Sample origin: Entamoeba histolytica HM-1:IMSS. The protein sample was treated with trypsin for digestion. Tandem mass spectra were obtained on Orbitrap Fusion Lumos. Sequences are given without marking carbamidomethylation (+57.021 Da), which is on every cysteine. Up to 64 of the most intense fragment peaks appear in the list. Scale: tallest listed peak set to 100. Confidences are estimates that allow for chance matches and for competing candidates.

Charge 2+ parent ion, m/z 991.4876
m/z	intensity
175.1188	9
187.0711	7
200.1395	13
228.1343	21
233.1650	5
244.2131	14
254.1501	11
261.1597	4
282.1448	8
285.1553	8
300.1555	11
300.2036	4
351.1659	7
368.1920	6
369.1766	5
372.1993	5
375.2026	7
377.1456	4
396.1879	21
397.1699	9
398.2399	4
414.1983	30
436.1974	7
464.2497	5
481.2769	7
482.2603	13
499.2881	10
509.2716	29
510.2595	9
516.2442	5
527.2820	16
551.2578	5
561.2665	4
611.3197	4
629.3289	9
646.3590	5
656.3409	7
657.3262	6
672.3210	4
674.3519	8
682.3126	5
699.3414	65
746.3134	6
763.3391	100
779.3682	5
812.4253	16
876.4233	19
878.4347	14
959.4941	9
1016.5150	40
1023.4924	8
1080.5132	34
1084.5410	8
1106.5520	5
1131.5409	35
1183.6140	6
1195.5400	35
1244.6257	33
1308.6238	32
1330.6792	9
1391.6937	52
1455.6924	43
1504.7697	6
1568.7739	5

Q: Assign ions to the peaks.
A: y_1 175.1188; y_3 436.1974; y_6 763.3391; y_7 876.4233; y_8 1023.4924; y_9 1080.5132; y_10 1195.5400; y_11 1308.6238; y_12 1455.6924; y_13 1568.7739; b_2 187.0711; b_3 300.1555; b_4 414.1983; b_5 527.2820; b_6 674.3519; b_10 1106.5520; y_3-CH4SO 372.1993; y_6-CH4SO 699.3414; y_6-NH3 746.3134; y_7-CH4SO 812.4253; y_8-CH4SO 959.4941; y_9-CH4SO 1016.5150; y_10-CH4SO 1131.5409; y_11-CH4SO 1244.6257; y_12-CH4SO 1391.6937; y_13-CH4SO 1504.7697; b_3-H2O 282.1448; b_4-H2O 396.1879; b_4-NH3 397.1699; b_5-H2O 509.2716; b_5-NH3 510.2595; b_6-H2O 656.3409; b_6-NH3 657.3262; a_5 499.2881; a_6 646.3590; internal IN-CO 200.1395; internal IN 228.1343; internal IF-CO 233.1650; internal IF 261.1597; internal GIN 285.1553; internal NIF 375.2026; internal GINI 398.2399

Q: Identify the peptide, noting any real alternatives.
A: EGINIFLDGFIPTENM(ox)R
Est. probability: 99%
Runners-up: n/a

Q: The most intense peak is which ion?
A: m/z 763.3391 is y_6: the last 6 residues (PTENMR), charge 1+.

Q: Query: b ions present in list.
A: b2, b3, b4, b5, b6 and b10.

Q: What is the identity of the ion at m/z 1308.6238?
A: m/z: 1308.6238 | Ion: y_11 | Description: the last 11 residues (LDGFIPTENMR), charge 1+

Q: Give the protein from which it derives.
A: RNAseL inhibitor-like protein, putative (EHI_156200, B1N3P0), residues 314 to 330.